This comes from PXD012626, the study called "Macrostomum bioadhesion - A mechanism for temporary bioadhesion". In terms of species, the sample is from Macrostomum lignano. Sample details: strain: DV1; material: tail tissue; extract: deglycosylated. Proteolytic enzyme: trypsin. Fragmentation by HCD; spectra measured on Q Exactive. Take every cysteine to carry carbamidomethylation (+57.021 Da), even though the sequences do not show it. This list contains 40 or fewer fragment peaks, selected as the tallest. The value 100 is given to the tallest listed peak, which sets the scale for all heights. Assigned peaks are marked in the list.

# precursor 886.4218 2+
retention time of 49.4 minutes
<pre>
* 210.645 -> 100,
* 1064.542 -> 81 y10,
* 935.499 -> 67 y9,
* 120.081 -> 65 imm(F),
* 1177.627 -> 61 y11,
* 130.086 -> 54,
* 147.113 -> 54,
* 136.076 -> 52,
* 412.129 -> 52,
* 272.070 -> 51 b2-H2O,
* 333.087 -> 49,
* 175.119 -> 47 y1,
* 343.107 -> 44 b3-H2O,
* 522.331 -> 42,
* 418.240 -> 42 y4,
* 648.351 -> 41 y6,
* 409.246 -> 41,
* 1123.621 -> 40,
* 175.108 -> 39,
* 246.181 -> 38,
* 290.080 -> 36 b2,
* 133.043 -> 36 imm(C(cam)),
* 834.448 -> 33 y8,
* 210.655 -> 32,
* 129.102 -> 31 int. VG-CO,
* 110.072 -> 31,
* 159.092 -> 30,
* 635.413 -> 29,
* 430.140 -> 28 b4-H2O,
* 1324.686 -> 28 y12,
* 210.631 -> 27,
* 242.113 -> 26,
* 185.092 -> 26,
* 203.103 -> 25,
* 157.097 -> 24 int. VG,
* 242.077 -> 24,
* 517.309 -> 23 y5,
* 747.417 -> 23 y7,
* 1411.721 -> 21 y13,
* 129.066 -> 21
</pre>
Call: ECASFLETSVMVGSVR
Posterior probability: 99%
Not ruled out: n/a
PTMs: only the fixed ones
Calculated monoisotopic mass: 1770.8281 Da
Precursor mass error: +0.6 ppm
Neutral mass: 1770.829 Da
Stretches of unproven order: E1-C2, G13-V15